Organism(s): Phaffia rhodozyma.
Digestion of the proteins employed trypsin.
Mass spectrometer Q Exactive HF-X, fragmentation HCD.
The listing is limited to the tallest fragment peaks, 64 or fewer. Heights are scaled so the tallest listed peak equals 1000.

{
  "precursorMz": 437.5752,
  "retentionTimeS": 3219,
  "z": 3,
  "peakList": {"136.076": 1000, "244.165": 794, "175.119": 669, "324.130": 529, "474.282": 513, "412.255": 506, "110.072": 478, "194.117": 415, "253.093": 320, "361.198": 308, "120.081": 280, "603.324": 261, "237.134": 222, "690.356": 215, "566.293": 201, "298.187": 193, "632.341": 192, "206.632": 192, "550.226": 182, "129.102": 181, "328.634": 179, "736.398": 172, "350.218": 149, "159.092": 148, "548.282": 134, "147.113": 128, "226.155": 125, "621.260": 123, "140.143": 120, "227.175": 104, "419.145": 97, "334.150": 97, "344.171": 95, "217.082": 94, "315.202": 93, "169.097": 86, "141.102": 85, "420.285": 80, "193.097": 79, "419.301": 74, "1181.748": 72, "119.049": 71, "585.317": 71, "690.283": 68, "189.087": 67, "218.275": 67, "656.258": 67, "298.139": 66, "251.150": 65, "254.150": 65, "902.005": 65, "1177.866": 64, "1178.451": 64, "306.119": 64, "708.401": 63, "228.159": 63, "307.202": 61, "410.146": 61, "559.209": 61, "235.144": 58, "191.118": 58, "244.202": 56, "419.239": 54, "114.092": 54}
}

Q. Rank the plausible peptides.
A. VHLSELGYPAPK
Confidence: 99%

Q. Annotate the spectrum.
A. 110.072 imm(H), 129.102 y(1)-18, 136.076 imm(Y), 147.113 y(1), 206.632 y(4)(2+), 226.155 y(2)-18, 237.134 b(2), 244.165 y(2), 315.202 y(3), 350.218 b(3), 412.255 y(4), 419.239 b(4)-18, 548.282 b(5)-18, 566.293 b(5), 632.341 y(6), 708.401 a(7), 736.398 b(7)

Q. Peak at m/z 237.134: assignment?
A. m/z 237.134 is assigned as b(2), that is, the first 2 residues (VH), charge 1+.

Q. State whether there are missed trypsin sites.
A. No, none.